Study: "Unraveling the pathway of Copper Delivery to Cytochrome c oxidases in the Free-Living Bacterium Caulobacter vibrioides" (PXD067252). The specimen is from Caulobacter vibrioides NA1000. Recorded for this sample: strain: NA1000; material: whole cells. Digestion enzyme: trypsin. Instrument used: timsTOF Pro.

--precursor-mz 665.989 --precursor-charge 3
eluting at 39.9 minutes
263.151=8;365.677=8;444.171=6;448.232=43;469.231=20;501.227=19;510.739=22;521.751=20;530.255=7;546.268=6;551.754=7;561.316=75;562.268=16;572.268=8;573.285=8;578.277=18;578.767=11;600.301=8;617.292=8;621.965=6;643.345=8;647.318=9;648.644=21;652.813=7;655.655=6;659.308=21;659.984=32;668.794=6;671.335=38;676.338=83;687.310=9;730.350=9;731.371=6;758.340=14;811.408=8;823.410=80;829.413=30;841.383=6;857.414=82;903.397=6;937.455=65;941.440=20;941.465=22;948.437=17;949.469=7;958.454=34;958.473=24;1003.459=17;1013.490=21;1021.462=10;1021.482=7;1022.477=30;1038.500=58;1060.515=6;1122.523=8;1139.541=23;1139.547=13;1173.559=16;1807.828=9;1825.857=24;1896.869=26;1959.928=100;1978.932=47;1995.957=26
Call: VAGKDEAWTTNFDIWSR, probability 99%
Molecular formula: C90H130N24O28 | Theoretical neutral mass: 1994.9486 Da | Bond coverage: 11 of 16 | Protein: Acylamino-acid-releasing enzyme (CCNA_02065, A0A0H3C9P9) | Residues: 259-275 | Residues whose order the peaks leave open: G3-E6, W15-R17
What each peak is: y3 448.232, y4 561.316, y5 676.338, y6 823.410, y7 937.455, y7++ 469.231, y8 1038.500, y9 1139.547, y15 1825.857, y16 1896.869, b6 600.301, b7 671.335, b8 857.414, b9 958.454, b10++ 530.255, b11 1173.559, y5-NH3 659.308, y8-NH3 1021.482, y8-H2O++ 510.739, y9-NH3 1122.523, y15-H2O 1807.828, b9-NH3 941.440, b10-NH3++ 521.751, b11-H2O++ 578.277, b11-NH3++ 578.767, a7 643.345, p-H2O+++ 659.984, p 1995.957, internal FDIW 562.268